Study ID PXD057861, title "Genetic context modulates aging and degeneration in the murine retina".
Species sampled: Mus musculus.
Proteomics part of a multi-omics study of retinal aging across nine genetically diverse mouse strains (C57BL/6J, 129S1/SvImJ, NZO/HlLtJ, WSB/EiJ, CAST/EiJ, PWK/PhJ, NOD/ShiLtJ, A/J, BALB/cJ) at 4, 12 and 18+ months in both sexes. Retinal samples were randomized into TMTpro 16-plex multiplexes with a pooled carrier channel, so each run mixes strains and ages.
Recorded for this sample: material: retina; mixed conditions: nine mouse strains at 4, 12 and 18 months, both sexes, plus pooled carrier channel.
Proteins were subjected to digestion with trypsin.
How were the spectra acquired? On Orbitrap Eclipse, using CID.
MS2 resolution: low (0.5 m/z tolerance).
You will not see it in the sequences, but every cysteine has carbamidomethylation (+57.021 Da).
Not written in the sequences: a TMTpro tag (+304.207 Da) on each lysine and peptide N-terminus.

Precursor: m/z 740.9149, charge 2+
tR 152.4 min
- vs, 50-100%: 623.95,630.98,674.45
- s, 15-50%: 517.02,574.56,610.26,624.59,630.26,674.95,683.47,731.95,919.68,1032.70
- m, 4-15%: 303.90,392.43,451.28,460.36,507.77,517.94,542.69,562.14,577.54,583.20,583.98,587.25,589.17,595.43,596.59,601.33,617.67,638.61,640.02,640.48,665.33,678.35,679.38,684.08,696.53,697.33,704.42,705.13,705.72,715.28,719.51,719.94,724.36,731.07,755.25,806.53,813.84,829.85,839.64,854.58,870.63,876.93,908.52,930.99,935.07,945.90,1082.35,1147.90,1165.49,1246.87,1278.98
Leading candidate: TLWTILDVTD
Estimated confidence: strong, 90%
Also possible: nothing close
Calculated mass: 1479.8146 Da; Precursor error: +0.5 ppm; Matched intensity: 14%; Bonds covered: 6 of 9; Protein match: Phosphoglycerate mutase 2 (Pgam2, O70250); Species: Mus musculus; Termini: one end was not made by the enzyme; Order taken from the database: T1-W3, T9-D10
Explained peaks: {"y5": 562.14, "b3": 705.72, "b4": 806.53, "b5": 919.68, "b6": 1032.70, "b7": 1147.90, "b8": 1246.87, "precursor-H2O++": 731.95}